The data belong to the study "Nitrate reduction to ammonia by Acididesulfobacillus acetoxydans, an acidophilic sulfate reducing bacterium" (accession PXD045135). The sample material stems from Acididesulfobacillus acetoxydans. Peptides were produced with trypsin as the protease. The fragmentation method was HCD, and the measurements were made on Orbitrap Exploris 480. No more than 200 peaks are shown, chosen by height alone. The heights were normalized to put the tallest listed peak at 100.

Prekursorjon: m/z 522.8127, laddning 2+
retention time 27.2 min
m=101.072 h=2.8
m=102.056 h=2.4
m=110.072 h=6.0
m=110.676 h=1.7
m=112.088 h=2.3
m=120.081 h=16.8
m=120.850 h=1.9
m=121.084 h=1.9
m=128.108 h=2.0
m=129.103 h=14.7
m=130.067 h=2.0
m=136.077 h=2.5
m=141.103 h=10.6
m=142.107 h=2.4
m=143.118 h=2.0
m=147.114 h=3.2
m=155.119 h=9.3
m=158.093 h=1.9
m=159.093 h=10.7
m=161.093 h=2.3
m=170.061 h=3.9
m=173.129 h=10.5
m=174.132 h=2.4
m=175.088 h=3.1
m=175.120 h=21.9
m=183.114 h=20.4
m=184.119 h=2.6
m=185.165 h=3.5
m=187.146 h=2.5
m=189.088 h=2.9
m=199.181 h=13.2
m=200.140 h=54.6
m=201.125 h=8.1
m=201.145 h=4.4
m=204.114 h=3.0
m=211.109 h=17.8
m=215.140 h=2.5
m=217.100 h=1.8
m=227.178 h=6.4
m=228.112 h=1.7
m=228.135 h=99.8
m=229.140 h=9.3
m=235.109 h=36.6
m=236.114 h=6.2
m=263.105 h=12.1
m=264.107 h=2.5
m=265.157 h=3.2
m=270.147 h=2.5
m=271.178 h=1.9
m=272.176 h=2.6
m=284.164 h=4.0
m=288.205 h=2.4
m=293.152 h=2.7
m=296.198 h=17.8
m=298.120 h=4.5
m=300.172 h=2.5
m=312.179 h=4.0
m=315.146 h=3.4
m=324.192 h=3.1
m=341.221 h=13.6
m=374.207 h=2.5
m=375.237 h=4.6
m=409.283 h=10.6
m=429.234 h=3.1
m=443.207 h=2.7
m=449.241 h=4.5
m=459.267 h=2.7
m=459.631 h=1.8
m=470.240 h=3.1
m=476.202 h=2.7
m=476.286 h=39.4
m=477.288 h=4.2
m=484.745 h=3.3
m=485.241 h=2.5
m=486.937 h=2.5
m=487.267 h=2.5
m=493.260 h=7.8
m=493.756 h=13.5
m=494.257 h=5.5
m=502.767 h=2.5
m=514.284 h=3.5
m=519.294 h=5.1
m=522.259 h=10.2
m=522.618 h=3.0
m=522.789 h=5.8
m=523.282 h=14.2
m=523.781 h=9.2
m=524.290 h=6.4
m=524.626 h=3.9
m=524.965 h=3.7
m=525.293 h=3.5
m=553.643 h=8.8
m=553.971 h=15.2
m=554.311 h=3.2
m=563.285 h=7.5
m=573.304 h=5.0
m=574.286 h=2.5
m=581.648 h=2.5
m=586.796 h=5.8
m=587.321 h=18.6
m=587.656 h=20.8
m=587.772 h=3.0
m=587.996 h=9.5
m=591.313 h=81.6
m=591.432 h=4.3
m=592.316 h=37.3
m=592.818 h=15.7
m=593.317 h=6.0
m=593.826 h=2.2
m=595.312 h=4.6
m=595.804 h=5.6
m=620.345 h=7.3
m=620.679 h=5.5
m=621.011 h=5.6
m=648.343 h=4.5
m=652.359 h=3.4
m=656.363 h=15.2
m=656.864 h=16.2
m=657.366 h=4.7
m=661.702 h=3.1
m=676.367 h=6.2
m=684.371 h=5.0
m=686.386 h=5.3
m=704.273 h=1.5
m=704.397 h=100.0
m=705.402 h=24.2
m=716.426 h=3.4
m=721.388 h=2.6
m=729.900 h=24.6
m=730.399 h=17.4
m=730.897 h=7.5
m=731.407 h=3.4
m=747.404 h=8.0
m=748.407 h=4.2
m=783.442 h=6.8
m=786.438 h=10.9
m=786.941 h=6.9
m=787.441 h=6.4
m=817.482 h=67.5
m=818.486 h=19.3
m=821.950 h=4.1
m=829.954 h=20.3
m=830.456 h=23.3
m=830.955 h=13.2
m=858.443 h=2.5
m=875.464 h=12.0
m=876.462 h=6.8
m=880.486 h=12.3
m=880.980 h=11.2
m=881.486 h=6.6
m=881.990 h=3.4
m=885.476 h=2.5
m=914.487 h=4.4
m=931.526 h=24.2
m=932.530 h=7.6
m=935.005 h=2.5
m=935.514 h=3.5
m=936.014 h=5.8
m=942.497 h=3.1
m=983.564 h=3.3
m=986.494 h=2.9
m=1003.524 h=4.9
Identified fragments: 175.120: y1; 288.205: y2; 375.237: y3; 476.286: y4; 591.313: y5; 704.397: y6; 817.482: y7; 931.526: y8; 228.135: b2; 341.221: b3; 158.093: y1-NH3; 271.178: y2-NH3; 573.304: y5-H2O; 574.286: y5-NH3; 686.386: y6-H2O; 211.109: b2-NH3; 324.192: b3-NH3; 200.140: a2; 161.093: internal TS-CO; 173.129: internal SL-CO; 183.114: internal SL-H2O; 189.088: internal TS; 199.181: internal IL-CO; 201.125: internal SL; 227.178: internal IL; 112.088: imm(R-NH3); 174.132: internal SL-CO M+1; 184.119: internal SL-H2O M+1; 201.145: a2 M+1; 229.140: b2 M+1; 477.288: y4 M+1; 592.316: y5 M+1; 593.317: y5 M+2; 705.402: y6 M+1; 818.486: y7 M+1; 932.530: y8 M+1
Plausible peptides:
1. LNILDTSLR (confidence 99%)
Modifications: none; Formula: C45H81N13O15; Explained intensity: 47%; Protein's organism: Acididesulfobacillus acetoxydans; Observed mass: 1043.611 Da; Stretches of unproven order: none
Further peaks fit a co-eluting peptide: DFLWQQALNHHR (3+), giving 263.105: b2; 312.179: y2; 449.241: y3; 563.285: y4; 676.367: y5; 747.404: y6; 875.464: y7; 1003.524: y8